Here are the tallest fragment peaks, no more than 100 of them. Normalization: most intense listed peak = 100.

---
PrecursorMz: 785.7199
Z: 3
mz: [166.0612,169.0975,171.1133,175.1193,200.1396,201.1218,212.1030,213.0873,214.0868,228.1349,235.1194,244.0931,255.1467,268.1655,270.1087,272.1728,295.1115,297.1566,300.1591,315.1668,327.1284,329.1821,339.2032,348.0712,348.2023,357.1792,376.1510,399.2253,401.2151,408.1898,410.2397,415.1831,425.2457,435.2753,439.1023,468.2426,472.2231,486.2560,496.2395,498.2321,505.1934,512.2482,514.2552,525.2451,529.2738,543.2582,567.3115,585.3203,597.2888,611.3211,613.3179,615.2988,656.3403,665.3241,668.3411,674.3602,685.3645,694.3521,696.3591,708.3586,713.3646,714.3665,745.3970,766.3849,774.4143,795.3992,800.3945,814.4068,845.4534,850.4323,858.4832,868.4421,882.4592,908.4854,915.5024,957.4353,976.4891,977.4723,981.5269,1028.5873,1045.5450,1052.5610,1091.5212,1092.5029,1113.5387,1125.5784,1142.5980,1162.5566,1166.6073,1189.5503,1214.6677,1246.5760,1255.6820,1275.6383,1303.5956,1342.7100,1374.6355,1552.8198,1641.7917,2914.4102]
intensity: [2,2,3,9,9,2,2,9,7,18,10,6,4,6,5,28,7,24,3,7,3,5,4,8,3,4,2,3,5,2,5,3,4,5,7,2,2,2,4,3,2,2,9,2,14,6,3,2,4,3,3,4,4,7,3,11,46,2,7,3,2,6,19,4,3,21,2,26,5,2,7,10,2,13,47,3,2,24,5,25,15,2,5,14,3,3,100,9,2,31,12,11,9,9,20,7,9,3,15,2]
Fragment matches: 175.1193 -> y1; 272.1728 -> y2; 401.2151 -> y3; 529.2738 -> y4; 685.3645 -> y6; 814.4068 -> y7; 977.4723 -> y8; 1092.5029 -> y9; 1189.5503 -> y10; 1246.5760 -> y11; 1303.5956 -> y12; 1374.6355 -> y13; 1641.7917 -> y16; 399.2253 -> b4; 514.2552 -> b5; 613.3179 -> b6; 714.3665 -> b7; 868.4421 -> b9; 981.5269 -> b10; 1052.5610 -> b11; 1166.6073 -> b13; 255.1467 -> y2-NH3; 512.2482 -> y4-NH3; 611.3211 -> y5-NH3; 668.3411 -> y6-NH3; 1091.5212 -> y21-NH3(2+); 496.2395 -> b5-H2O; 696.3591 -> b7-H2O; 850.4323 -> b9-H2O; 486.2560 -> a5; 212.1030 -> int GGP; 268.1655 -> int PGL; 270.1087 -> int GPD; 327.1284 -> int GGPD; 339.2032 -> int PGLA; 357.1792 -> int VQE; 376.1510 -> int PDY; 415.1831 -> int GLED; 505.1934 -> int PDYE
Assignment: VGLEDVTPGLAGGPDYEGVQEPR
How sure: near certain, 99%
Molecular formula: C102H159N27O37 | Calculated mass: 2354.1390 Da | Matched intensity: 40% | Protein: Exodeoxyribonuclease III (xthA, A0ABY3YW54) | Measured neutral mass: 2354.138 Da | Order taken from the database: V1-E4, P8-G9, G18-V19

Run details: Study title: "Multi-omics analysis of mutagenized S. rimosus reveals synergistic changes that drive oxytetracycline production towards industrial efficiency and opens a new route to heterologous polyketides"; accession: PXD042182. Species: Streptomyces rimosus subsp. rimosus. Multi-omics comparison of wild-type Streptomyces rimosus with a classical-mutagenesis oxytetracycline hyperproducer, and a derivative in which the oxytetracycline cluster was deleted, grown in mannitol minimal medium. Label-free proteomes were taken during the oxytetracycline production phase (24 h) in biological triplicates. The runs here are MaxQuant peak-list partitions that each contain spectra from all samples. Recorded for this sample: material: cells. The digest was prepared with trypsin. The data come from Q Exactive HF. Note that fragments of known charge are reported as if singly charged.